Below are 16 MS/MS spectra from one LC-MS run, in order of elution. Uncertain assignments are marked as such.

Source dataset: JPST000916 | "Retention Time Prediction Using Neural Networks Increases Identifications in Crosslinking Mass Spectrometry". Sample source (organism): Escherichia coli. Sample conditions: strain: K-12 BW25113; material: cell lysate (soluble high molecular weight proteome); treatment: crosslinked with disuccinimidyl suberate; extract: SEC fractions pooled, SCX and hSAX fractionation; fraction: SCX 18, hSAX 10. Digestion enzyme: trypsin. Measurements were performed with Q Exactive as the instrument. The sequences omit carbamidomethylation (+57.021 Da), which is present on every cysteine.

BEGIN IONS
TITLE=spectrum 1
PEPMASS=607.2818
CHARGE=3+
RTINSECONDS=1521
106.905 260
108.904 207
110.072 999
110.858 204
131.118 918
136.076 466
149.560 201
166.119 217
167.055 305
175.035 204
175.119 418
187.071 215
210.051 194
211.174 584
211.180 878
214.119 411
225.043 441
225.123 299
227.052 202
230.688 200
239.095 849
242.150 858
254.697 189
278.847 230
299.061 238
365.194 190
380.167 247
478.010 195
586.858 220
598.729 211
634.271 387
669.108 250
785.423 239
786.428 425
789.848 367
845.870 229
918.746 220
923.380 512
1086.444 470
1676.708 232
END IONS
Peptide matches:
1) LQINQHYASMCNNAR (90%)
Theoretical neutral mass: 1818.8254 Da | Error: -1.0 ppm | Organism: Escherichia coli | Order taken from the database: L1-Q2, I3-H6, A8-M10, C11-A14
Fragment matches:
175.119  y(1)
634.271  y(5)
923.380  y(8)
1086.444  y(9)
789.848  y(13)++
242.150  b(2)
225.123  b(2)-NH3
380.167  int(NQH)
110.072  imm(H)
136.076  imm(Y)

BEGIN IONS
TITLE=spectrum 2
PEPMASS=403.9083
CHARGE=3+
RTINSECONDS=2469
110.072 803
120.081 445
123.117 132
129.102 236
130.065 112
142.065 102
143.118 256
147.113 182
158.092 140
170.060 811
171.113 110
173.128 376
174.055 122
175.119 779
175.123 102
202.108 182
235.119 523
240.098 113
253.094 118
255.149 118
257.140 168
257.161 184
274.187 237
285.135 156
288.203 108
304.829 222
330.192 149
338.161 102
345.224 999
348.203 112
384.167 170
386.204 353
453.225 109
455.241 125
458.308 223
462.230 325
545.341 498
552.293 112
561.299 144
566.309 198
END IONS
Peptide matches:
1) LPHFAVSIAVR (99%)
Theoretical neutral mass: 1208.7030 Da | Error: +0.1 ppm | Organism: Escherichia coli | Order taken from the database: L1-H3, F4-A5
Fragment matches:
175.119  y(1)
274.187  y(2)
345.224  y(3)
458.308  y(4)
545.341  y(5)
348.203  b(3)
566.309  b(5)
158.092  y(1)-NH3
257.161  y(2)-NH3
330.192  b(3)-H2O
143.118  int(AV-CO)
171.113  int(AV)
235.119  int(PH)
257.140  int(HF-CO)
285.135  int(HF)
453.225  int(PHFA)
455.241  int(HFAV)
552.293  int(PHFAV)
110.072  imm(H)
120.081  imm(F)

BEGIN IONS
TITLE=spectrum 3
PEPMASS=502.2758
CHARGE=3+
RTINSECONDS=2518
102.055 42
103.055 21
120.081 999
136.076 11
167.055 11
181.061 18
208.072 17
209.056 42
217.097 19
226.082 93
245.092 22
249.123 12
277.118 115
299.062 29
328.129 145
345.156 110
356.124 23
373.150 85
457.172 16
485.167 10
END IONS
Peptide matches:
1) RFIGVCNIPIGMK (60%)
Fragment matches:
120.081  imm(F)

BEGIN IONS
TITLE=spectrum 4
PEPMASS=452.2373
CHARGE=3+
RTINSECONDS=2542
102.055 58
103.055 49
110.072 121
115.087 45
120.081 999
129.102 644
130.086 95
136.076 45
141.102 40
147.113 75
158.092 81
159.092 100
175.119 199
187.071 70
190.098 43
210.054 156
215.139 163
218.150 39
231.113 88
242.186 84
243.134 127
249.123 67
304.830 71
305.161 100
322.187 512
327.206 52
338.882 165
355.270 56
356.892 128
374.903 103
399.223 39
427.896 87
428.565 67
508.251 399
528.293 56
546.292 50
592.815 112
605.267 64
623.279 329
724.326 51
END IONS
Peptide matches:
1) LKLEFTDGEFR (98%)
Theoretical neutral mass: 1353.6929 Da | Error: -2.1 ppm | Organism: Escherichia coli | Order taken from the database: L1-K2, E4-F5, G8-E9
Fragment matches:
175.119  y(1)
322.187  y(2)
508.251  y(4)
623.279  y(5)
724.326  y(6)
242.186  b(2)
355.270  b(3)
158.092  y(1)-NH3
305.161  y(2)-NH3
605.267  y(5)-H2O
187.071  int(GE)
215.139  int(LE-CO)
231.113  int(FT-H2O)
243.134  int(LE)
249.123  int(FT)
102.055  imm(E)
120.081  imm(F)

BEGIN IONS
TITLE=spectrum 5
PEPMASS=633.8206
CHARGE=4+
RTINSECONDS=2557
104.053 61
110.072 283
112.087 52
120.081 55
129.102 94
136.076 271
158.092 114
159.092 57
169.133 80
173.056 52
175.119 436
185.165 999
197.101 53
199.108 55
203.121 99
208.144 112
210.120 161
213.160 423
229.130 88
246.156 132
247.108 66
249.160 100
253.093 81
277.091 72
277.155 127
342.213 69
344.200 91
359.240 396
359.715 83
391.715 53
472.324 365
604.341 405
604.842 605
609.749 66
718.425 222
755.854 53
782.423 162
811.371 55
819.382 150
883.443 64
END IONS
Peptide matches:
1) VIMVDHEGNKVDGDQIM[Oxidation]YIIAR (90%)
Theoretical neutral mass: 2531.2512 Da | Error: +0.8 ppm | Organism: Escherichia coli | Order taken from the database: V1-I2, V4-Q15, M17-Y18
Fragment matches:
175.119  y(1)
246.156  y(2)
359.240  y(3)
472.324  y(4)
782.423  y(6)
391.715  y(6)++
213.160  b(2)
344.200  b(3)
819.382  b(15)++
158.092  y(1)-NH3
229.130  y(2)-NH3
342.213  y(3)-NH3
718.425  y(6)-CH4SO
359.715  y(6)-CH4SO++
185.165  a(2)
173.056  int(DG)
249.160  int(YI-CO)
253.093  int(DH)
277.155  int(YI)
104.053  imm(M)
110.072  imm(H)
112.087  imm(R-NH3)
136.076  imm(Y)

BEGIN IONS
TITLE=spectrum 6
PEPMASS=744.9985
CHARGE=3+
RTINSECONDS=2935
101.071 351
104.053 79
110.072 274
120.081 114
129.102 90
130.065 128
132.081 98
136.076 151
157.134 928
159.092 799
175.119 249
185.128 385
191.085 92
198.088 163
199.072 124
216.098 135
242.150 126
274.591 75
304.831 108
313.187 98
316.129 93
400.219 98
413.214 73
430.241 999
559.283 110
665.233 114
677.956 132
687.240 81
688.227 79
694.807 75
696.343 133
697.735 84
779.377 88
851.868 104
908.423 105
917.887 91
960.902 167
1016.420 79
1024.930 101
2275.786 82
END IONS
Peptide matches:
1) ALQSMWETWQEM[Oxidation]HEPGTR (90%)
Theoretical neutral mass: 2231.9728 Da | Error: +0.4 ppm | Organism: Escherichia coli | Order taken from the database: A1-L2, W6-M12, P15-T17
Fragment matches:
175.119  y(1)
430.241  y(4)
559.283  y(5)
696.343  y(6)
851.868  y(13)++
960.902  y(15)++
1024.930  y(16)++
185.128  b(2)
313.187  b(3)
400.219  b(4)
413.214  y(4)-NH3
779.377  y(7)-CH4SO
908.423  y(8)-CH4SO
1016.420  y(16)-NH3++
157.134  a(2)
198.088  int(QS-H2O)
216.098  int(QS)
242.150  int(LQ)
316.129  int(WE)
101.071  imm(Q)
104.053  imm(M)
110.072  imm(H)
159.092  imm(W)

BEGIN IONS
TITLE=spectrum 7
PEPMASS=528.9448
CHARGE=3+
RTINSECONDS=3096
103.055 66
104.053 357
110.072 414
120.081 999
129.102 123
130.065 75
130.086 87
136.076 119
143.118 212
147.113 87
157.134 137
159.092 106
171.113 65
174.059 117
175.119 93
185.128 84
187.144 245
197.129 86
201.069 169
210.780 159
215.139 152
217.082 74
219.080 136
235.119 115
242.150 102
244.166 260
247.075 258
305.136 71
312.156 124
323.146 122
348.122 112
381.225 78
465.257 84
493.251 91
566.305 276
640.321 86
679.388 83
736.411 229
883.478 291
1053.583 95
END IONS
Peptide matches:
1) MDTLAGIFGIGQHPK (99%)
Theoretical neutral mass: 1583.8130 Da | Error: -0.3 ppm | Organism: Escherichia coli | Order taken from the database: M1-D2, L4-A5, G6-I7, G11-Q12
Fragment matches:
147.113  y(1)
244.166  y(2)
381.225  y(3)
566.305  y(5)
679.388  y(6)
736.411  y(7)
883.478  y(8)
1053.583  y(10)
247.075  b(2)
348.122  b(3)
129.102  y(1)-H2O
130.086  y(1)-NH3
219.080  a(2)
143.118  int(GI-CO)
157.134  int(LA-CO)
171.113  int(GI)
185.128  int(LA)
187.144  int(TL-CO)
197.129  int(TL-H2O)
215.139  int(TL)
217.082  int(DT)
235.119  int(HP)
242.150  int(LAG)
323.146  int(GQH)
104.053  imm(M)
110.072  imm(H)
120.081  imm(F)

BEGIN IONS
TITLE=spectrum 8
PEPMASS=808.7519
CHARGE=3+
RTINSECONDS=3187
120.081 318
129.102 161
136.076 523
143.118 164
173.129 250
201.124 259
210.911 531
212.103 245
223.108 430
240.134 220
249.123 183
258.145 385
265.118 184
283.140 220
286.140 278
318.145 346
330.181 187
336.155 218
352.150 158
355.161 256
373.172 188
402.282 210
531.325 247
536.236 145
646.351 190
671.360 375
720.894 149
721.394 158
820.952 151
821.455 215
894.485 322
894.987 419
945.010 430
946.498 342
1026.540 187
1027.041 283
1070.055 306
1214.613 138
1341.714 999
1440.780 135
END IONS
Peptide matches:
1) DGISYTFSIVPNALGKDDEVRK (99%)
Theoretical neutral mass: 2423.2333 Da | Error: +0.3 ppm | Organism: Escherichia coli | Order taken from the database: D1-I3, S8-I9, P11-L14, G15-D17, V20-K22
Fragment matches:
402.282  y(3)
531.325  y(4)
646.351  y(5)
946.498  y(8)
1341.714  y(12)
671.360  y(12)++
1440.780  y(13)
720.894  y(13)++
820.952  y(15)++
894.485  y(16)++
945.010  y(17)++
1026.540  y(18)++
1070.055  y(19)++
286.140  b(3)
373.172  b(4)
536.236  b(5)
129.102  y(1)-H2O
355.161  b(4)-H2O
258.145  a(3)
173.129  int(IS-CO)
201.124  int(IS)
212.103  int(PN)
249.123  int(TF)
265.118  int(YT)
283.140  int(PNA)
318.145  int(TFS-H2O)
336.155  int(TFS)
352.150  int(SYT)
120.081  imm(F)
136.076  imm(Y)
721.394  y(13)++ isotope
821.455  y(15)++ isotope
894.987  y(16)++ isotope
1027.041  y(18)++ isotope

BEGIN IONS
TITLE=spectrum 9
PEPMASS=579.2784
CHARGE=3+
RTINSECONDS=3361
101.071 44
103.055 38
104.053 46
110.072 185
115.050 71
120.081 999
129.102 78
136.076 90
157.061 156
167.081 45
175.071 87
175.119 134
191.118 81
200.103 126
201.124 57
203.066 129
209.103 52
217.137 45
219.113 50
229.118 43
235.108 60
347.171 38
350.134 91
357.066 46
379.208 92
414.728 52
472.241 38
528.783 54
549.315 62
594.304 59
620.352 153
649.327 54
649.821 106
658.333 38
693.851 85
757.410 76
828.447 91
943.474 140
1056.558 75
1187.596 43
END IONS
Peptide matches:
1) SDFAQMLDAHANFLR (99%)
Theoretical neutral mass: 1734.8148 Da | Error: -0.8 ppm | Organism: Escherichia coli | Order taken from the database: S1-D2, N12-L14
Fragment matches:
175.119  y(1)
549.315  y(4)
620.352  y(5)
757.410  y(6)
379.208  y(6)++
828.447  y(7)
414.728  y(7)++
943.474  y(8)
472.241  y(8)++
1056.558  y(9)
528.783  y(9)++
1187.596  y(10)
594.304  y(10)++
658.333  y(11)++
693.851  y(12)++
203.066  b(2)
350.134  b(3)
649.327  y(11)-H2O++
649.821  y(11)-NH3++
175.071  a(2)
191.118  int(FA-CO)
200.103  int(AQ)
201.124  int(LD-CO)
209.103  int(AH)
219.113  int(FA)
229.118  int(LD)
347.171  int(FAQ)
101.071  imm(Q)
104.053  imm(M)
110.072  imm(H)
120.081  imm(F)

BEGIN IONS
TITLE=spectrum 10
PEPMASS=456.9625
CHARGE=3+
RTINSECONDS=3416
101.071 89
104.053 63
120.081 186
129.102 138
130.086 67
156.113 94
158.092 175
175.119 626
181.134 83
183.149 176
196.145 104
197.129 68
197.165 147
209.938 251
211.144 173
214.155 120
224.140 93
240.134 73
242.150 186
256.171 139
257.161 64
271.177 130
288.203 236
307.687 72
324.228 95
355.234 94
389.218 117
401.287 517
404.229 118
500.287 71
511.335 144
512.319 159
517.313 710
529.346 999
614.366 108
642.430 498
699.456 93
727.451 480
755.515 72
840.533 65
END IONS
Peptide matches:
1) KQFLPLIQLLR (99%)
Theoretical neutral mass: 1367.8653 Da | Error: +0.3 ppm | Organism: Escherichia coli | Order taken from the database: K1-Q2
Fragment matches:
175.119  y(1)
288.203  y(2)
401.287  y(3)
529.346  y(4)
642.430  y(5)
755.515  y(6)
257.161  b(2)
404.229  b(3)
517.313  b(4)
614.366  b(5)
307.687  b(5)++
727.451  b(6)
840.533  b(7)
158.092  y(1)-NH3
271.177  y(2)-NH3
511.335  y(4)-H2O
512.319  y(4)-NH3
240.134  b(2)-NH3
120.081  b(2)-H2O++
500.287  b(4)-NH3
699.456  a(6)
183.149  int(LP-CO)
211.144  int(LP)
214.155  int(IQ-CO)
242.150  int(IQ)
324.228  int(LPL)
355.234  int(LIQ)
389.218  int(QFL)
101.071  imm(Q)

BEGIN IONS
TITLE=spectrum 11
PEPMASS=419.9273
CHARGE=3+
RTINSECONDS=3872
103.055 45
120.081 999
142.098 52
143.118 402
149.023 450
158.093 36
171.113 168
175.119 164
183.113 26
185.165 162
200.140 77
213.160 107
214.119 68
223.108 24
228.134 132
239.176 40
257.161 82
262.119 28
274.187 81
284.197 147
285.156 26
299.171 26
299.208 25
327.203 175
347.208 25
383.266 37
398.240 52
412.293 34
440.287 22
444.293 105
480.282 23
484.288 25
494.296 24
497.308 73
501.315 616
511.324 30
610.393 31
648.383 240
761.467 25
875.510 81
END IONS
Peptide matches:
1) AVLVNIFGGIVR (99%)
Theoretical neutral mass: 1256.7605 Da | Error: -0.3 ppm | Organism: Escherichia coli | Order taken from the database: A1-V2, G9-I10
Fragment matches:
175.119  y(1)
274.187  y(2)
444.293  y(4)
501.315  y(5)
648.383  y(6)
761.467  y(7)
875.510  y(8)
171.113  b(2)
284.197  b(3)
383.266  b(4)
497.308  b(5)
610.393  b(6)
158.093  y(1)-NH3
257.161  y(2)-NH3
484.288  y(5)-NH3
480.282  b(5)-NH3
143.118  a(2)
185.165  int(VL-CO)
200.140  int(NI-CO)
213.160  int(VL)
214.119  int(VN)
228.134  int(NI)
262.119  int(FGG)
327.203  int(LVN)
440.287  int(LVNI)
120.081  imm(F)

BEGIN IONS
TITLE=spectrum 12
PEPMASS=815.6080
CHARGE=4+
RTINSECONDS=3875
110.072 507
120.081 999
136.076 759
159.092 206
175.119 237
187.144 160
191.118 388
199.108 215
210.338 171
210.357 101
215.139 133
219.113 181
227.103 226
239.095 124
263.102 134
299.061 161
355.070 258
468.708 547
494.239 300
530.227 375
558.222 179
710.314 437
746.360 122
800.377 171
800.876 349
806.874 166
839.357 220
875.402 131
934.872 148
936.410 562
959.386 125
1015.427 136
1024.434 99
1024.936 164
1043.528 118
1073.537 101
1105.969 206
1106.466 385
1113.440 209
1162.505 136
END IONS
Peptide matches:
1) FDFPDRDDENWLCHSLYLPESESMTR (90%)
Theoretical neutral mass: 3258.4023 Da | Error: +0.2 ppm | Organism: Escherichia coli | Order taken from the database: F1-D2, F3-L16, S21-E22, S23-T25
Fragment matches:
175.119  y(1)
494.239  y(4)
710.314  y(6)
839.357  y(7)
936.410  y(8)
468.708  y(8)++
263.102  b(2)
1024.434  b(16)++
1105.969  b(17)++
1162.505  b(18)++
959.386  b(15)-NH3++
1015.427  b(16)-H2O++
199.108  int(PE-CO)
227.103  int(PE)
110.072  imm(H)
120.081  imm(F)
136.076  imm(Y)
159.092  imm(W)
1024.936  b(16)++ isotope
1106.466  b(17)++ isotope

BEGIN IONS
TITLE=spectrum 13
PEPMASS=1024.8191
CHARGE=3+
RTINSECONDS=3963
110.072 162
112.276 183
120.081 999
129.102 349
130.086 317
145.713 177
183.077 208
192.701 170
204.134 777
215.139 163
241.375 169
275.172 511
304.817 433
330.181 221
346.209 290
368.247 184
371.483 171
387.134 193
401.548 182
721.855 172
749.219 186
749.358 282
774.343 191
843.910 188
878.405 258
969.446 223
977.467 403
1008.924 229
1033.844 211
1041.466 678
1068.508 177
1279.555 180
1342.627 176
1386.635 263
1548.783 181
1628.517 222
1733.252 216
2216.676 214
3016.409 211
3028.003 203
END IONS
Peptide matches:
1) ISFPAEFHSQTAVEAAMTLYEQM[Oxidation]QAAGK (90%)
Theoretical neutral mass: 3071.4369 Da | Error: -0.5 ppm | Organism: Escherichia coli | Order taken from the database: I1-A16, M17-L19, Q22-Q24, G27-K28
Fragment matches:
204.134  y(2)
275.172  y(3)
346.209  y(4)
749.358  y(7)
878.405  y(8)
1041.466  y(9)
1386.635  y(12)
843.910  b(16)++
129.102  y(1)-H2O
130.086  y(1)-NH3
977.467  y(9)-CH4SO
330.181  b(3)-H2O
215.139  int(TL)
110.072  imm(H)
120.081  imm(F)

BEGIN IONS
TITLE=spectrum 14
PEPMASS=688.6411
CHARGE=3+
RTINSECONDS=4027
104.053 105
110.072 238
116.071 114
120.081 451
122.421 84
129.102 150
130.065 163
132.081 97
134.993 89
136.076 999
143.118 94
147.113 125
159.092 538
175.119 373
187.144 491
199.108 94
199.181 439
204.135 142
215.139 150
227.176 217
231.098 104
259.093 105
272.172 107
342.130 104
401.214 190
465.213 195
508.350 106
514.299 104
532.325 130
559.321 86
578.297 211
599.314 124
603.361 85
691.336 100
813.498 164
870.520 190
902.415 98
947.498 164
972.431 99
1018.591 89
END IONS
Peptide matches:
1) LLEEMEWYDNYLNM[Oxidation]GK (90%)
Theoretical neutral mass: 2062.9016 Da | Error: -0.1 ppm | Organism: Escherichia coli | Order taken from the database: E3-Y11, N13-M14
Fragment matches:
147.113  y(1)
204.135  y(2)
465.213  y(4)
578.297  y(5)
227.176  b(2)
129.102  y(1)-H2O
401.214  y(4)-CH4SO
514.299  y(5)-CH4SO
199.181  a(2)
104.053  imm(M)
136.076  imm(Y)
159.092  imm(W)

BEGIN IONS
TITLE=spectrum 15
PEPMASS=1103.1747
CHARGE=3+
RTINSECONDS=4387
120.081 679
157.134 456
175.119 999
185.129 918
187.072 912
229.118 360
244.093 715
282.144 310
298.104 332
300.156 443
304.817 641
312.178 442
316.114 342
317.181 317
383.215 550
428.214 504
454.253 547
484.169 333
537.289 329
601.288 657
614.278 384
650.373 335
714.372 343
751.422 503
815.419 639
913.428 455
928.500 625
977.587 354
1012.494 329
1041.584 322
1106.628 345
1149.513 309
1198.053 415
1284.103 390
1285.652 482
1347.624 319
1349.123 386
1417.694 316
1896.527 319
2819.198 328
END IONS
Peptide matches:
1) IADQGEEGIVEADSADGSFMDELLTLM[Oxidation]AAHR (99%)
Theoretical neutral mass: 3306.5020 Da | Error: +0.1 ppm | Organism: Escherichia coli | Order taken from the database: I1-A2, G5-E6, E7-I9, E11-M20, D21-E22
Fragment matches:
175.119  y(1)
312.178  y(2)
383.215  y(3)
454.253  y(4)
601.288  y(5)
714.372  y(6)
815.419  y(7)
928.500  y(8)
1041.584  y(9)
1285.652  y(11)
1198.053  y(22)++
1347.624  y(25)++
185.129  b(2)
300.156  b(3)
428.214  b(4)
614.278  b(6)
913.428  b(9)
1012.494  b(10)
537.289  y(5)-CH4SO
650.373  y(6)-CH4SO
751.422  y(7)-CH4SO
977.587  y(9)-CH4SO
1106.628  y(10)-CH4SO
282.144  b(3)-H2O
157.134  a(2)
187.072  int(AD)
229.118  int(VE)
244.093  int(DQ)
298.104  int(GEE-H2O)
316.114  int(GEE)
120.081  imm(F)

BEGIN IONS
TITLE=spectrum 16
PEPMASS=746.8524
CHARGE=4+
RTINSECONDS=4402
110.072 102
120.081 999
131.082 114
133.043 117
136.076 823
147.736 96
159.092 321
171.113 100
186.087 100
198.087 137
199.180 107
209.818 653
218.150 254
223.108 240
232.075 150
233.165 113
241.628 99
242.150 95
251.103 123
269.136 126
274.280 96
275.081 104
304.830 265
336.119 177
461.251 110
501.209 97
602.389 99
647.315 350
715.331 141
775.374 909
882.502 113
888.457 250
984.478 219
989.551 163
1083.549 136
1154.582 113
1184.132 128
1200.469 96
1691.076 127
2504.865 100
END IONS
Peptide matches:
1) TGLEDFHALVACGGFSYGDVLGAGEGWAK (90%)
Theoretical neutral mass: 2983.3811 Da | Error: -0.2 ppm | Organism: Escherichia coli | Order taken from the database: T1-L9, C12-V20, G22-A23, G24-E25, G26-W27, A28-K29
Fragment matches:
218.150  y(2)
461.251  y(4)
647.315  y(6)
775.374  y(8)
888.457  y(9)
984.478  b(9)
1083.549  b(10)
1154.582  b(11)
131.082  a(2)
171.113  int(GL)
186.087  int(GAG)
223.108  int(SY-CO)
232.075  int(AC)
242.150  int(LGA)
251.103  int(SY)
275.081  int(CGG)
336.119  int(YGD)
110.072  imm(H)
120.081  imm(F)
133.043  imm(C(cam))
136.076  imm(Y)
159.092  imm(W)